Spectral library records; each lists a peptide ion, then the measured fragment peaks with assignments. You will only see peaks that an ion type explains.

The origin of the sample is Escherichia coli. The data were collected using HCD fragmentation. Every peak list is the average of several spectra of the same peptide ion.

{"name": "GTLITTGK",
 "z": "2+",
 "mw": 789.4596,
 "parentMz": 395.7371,
 "data": [[129.102,5246,"y1-H2O"],[130.086,2047,"y1-NH3"],[131.081,4644,"a2"],[141.066,1208,"b2-H2O"],[147.113,4050,"y1"],[159.076,3281,"b2"],[186.123,980,"y2-H2O"],[204.134,3588,"y2"],[254.150,4062,"b3-H2O"],[305.181,3994,"y3"],[386.732,904,"precursor-H2O^2+"],[406.228,9999,"y4"],[519.315,6613,"y5"],[632.397,5074,"y6"]]}
P(correct): 99%

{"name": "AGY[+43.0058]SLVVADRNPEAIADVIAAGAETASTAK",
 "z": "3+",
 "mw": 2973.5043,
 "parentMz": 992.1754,
 "data": [[129.102,2120,"y1-H2O"],[136.076,1571,"imm. Y"],[227.103,1425,"internal PE"],[298.140,1842,"internal PEA"],[301.187,1973,"y3-H2O"],[319.197,1235,"y3"],[335.135,2097,"b3"],[404.156,3067,"b4-H2O"],[406.229,2729,"y4"],[422.167,1719,"b4"],[477.267,1184,"y5"],[517.240,5089,"b5-H2O"],[535.251,2451,"b5"],[578.314,1836,"y6"],[597.287,1663,"internal PEAIAD"],[634.319,4258,"b6"],[707.357,1535,"y7"],[708.349,2730,"b13^2+"],[733.387,1818,"b7"],[743.867,3398,"b14^2+"],[778.394,2206,"y8"],[800.409,1478,"b15^2+"],[835.414,9999,"y9"],[906.451,6372,"y10"],[977.489,6865,"y11"],[1075.550,1865,"b10"],[1090.573,4504,"y12"],[1189.595,5700,"b11"],[1304.667,1577,"y14"],[1375.706,1224,"y15"],[1415.691,1461,"b13"],[1486.726,2904,"b14"]]}
P(correct): 99%